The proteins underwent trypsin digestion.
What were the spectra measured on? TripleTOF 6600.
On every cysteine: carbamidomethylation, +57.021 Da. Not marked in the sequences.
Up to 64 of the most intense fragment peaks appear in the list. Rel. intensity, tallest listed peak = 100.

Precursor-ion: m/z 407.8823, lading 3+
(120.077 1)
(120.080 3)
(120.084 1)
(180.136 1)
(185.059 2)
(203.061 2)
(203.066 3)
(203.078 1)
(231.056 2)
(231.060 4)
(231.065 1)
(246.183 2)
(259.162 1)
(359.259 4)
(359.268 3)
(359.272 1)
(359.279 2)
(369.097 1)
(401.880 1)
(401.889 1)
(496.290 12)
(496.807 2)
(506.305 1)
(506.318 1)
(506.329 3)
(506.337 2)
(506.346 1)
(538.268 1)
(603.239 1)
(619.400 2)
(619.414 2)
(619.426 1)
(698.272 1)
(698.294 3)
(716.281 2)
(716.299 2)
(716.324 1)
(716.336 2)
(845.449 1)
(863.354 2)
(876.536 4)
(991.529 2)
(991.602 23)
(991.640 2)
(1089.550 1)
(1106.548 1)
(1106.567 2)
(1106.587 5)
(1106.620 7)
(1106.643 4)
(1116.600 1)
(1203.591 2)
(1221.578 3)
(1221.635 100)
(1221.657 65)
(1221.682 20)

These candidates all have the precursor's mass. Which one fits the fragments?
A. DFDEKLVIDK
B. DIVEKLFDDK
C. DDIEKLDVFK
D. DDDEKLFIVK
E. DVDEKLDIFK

DDDEKLFIVK, listed as D.

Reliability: secure, 99%
Ions assigned: y2 246.183, y3 359.268, y3 2+ 180.136, y4 506.337, y5 619.414, y8 991.602, y8 2+ 496.290, y9 1106.620, b2 231.060, b6 716.299, b9 2+ 538.268, b6-H2O 698.294, a2 203.066, prec-H2O 3+ 401.880, prec 1221.635, imm. F 120.080